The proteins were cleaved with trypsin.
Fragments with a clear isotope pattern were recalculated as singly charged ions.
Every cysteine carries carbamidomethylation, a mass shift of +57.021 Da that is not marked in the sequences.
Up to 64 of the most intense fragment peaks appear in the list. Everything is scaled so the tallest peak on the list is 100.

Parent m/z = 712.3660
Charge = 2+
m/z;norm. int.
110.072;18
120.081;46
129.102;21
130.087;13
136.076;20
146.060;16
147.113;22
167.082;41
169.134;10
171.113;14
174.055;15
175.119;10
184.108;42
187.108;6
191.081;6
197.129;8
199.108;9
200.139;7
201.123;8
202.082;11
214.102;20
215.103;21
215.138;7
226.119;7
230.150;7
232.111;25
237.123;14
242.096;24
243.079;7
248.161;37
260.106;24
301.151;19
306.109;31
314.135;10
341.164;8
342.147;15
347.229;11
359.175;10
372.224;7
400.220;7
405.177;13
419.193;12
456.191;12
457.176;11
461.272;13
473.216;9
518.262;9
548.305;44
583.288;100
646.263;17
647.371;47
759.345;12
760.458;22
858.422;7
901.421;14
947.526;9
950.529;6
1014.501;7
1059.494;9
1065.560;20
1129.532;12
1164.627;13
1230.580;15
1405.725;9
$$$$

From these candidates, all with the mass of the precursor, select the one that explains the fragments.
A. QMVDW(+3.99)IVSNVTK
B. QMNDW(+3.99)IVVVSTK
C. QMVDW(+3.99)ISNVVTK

A: QMVDW(+3.99)IVSNVTK.

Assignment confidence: 90%
Matched peaks:
* 129.102 = y_1-H2O
* 130.087 = y_1-NH3
* 147.113 = y_1
* 187.108 = int VS
* 201.123 = int VT
* 202.082 = int SN
* 215.103 = int VD
* 230.150 = y_2-H2O
* 232.111 = a_2
* 242.096 = b_2-H2O
* 243.079 = b_2-NH3
* 248.161 = y_2
* 260.106 = b_2
* 301.151 = int VSN
* 306.109 = int DW(+3.99)
* 341.164 = b_3-H2O
* 342.147 = b_3-NH3
* 347.229 = y_3
* 359.175 = b_3
* 400.220 = int VSNV
* 405.177 = int VDW(+3.99)
* 419.193 = int DW(+3.99)I
* 456.191 = b_4-H2O
* 457.176 = b_4-NH3
* 461.272 = y_4
* 518.262 = int VDW(+3.99)I
* 548.305 = y_5
* 646.263 = b_5-H2O
* 647.371 = y_6
* 759.345 = b_6-H2O
* 760.458 = y_7
* 858.422 = b_7-H2O
* 950.529 = y_8
* 1059.494 = b_9-H2O
* 1065.560 = y_9
* 1164.627 = y_10